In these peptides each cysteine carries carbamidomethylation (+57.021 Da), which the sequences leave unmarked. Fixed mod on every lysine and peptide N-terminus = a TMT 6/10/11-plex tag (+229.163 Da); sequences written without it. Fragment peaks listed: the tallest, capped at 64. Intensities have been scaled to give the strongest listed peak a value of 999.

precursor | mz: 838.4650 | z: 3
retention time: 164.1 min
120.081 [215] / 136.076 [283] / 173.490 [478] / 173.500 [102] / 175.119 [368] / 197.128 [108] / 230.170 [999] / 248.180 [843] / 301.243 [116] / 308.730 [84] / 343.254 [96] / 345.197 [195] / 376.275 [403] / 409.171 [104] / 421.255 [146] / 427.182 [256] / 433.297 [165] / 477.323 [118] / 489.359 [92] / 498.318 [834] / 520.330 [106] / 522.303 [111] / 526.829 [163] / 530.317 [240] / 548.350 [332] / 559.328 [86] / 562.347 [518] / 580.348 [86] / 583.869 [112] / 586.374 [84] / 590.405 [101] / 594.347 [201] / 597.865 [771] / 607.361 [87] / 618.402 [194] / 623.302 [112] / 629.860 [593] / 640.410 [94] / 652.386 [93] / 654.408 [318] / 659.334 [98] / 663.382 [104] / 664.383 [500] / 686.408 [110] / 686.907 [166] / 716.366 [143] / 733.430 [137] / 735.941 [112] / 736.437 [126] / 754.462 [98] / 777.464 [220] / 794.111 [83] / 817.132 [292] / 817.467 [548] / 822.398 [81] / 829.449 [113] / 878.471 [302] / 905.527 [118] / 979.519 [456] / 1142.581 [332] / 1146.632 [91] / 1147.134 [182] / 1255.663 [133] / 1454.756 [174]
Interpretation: M(+15.99)KPLDGAALYTGSALEFVR
Confidence: firm
Monoisotopic mass: 2512.3765 Da
Error: -1.3 ppm
Matched intensity: 38%
Measured neutral mass: 2512.373 Da
Order not fixed by the main ion series: M1-D5, G6-A7, G12-A14, L15-E16, F17-V18
Explained peaks: 120.081 -> immonium F; 136.076 -> immonium Y; 175.119 -> y1; 230.170 -> whole tag; 409.171 -> internal-YTGS; 421.255 -> y3; 530.317 -> b5(2+); 594.347 -> b7(2+); 629.860 -> b8(2+); 663.382 -> y5; 686.408 -> b9(2+); 686.907 -> b9(2+)+i; 817.132 -> parent-CH4SO(3+); 817.467 -> parent-CH4SO(3+)+i; 878.471 -> y8; 979.519 -> y9; 1142.581 -> y10; 1255.663 -> y11; 1454.756 -> y14

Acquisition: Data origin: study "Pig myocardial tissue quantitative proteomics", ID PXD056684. Sample origin: Sus scrofa domesticus. Conditions of this sample: strain: Large White; material: myocardial tissue. Peptides were generated by digestion with trypsin. The peptide ions were fragmented by HCD; the mass spectrometer was Orbitrap Fusion.